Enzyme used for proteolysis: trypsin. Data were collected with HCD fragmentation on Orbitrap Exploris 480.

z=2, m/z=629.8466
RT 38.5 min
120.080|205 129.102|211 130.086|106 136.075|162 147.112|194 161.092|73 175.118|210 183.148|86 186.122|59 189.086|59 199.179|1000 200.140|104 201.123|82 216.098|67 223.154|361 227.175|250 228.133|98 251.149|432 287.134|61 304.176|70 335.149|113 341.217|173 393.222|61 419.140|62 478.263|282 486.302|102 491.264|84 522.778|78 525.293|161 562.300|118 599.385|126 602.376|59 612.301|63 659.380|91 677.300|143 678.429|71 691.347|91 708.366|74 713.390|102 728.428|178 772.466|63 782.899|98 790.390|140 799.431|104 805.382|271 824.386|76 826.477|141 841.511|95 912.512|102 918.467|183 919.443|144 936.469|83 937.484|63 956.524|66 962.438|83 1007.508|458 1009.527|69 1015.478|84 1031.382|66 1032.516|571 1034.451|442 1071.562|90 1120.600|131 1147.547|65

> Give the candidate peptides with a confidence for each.
IINLNEAC[Carbamidomethyl]ALK
How sure: secure
Other possibilities: none

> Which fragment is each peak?
129.10 -> y1-H2O, 130.09 -> y1-NH3, 147.11 -> y1, 199.18 -> a2, 227.18 -> b2, 341.22 -> b3, 491.26 -> y4, 562.30 -> y5, 691.35 -> y6, 805.38 -> y7, 918.47 -> y8, 1015.48 -> y9-NH3, 1032.52 -> y9

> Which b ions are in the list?
b2 and b3.

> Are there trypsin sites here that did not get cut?
No site was missed.

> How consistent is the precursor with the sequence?
Referenced to the computed m/z of 629.8448, the error is +2.8 ppm.